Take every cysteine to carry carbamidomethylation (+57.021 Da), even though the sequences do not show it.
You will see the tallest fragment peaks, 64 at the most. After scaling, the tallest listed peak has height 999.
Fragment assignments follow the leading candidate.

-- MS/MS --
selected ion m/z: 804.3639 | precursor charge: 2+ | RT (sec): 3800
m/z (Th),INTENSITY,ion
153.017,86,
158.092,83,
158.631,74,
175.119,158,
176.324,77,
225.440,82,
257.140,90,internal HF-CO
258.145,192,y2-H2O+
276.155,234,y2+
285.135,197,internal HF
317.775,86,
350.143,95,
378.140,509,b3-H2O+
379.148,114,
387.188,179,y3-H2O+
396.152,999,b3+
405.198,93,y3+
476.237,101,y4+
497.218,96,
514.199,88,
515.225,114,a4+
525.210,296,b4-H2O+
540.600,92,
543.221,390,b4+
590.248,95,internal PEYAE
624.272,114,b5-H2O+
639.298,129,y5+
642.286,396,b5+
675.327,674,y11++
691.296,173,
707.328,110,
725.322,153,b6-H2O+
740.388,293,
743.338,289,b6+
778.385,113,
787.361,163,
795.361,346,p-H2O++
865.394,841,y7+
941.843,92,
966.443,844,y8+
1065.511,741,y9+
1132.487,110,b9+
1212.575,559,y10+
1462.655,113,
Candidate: EEHFVTPEYAEEK
Confidence: very high, 99%
Elemental formula: C72H102N16O26
Share of listed intensity explained: 80%
Bonds covered: 9 of 12
Source protein: 4-diphosphocytidyl-2-C-methyl-D-erythritol kinase (ispE, O67060)
Position in protein: 180-192
Neutral mass: 1606.713 Da
Order not fixed by the main ion series: P7-E8, E12-K13

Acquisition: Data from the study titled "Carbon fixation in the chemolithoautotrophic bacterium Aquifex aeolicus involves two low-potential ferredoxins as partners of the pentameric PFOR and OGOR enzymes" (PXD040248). Sample organism: Aquifex aeolicus. Recorded for this sample: strain: VF5; material: cells; medium: SME mineral medium with thiosulfate under H2/CO2; time: late exponential phase; extract: total protein extract (5% SDS), S-Trap digestion. The peptides come from proteins digested with trypsin. The mass spectrometer used was Q Exactive, with HCD as the fragmentation method.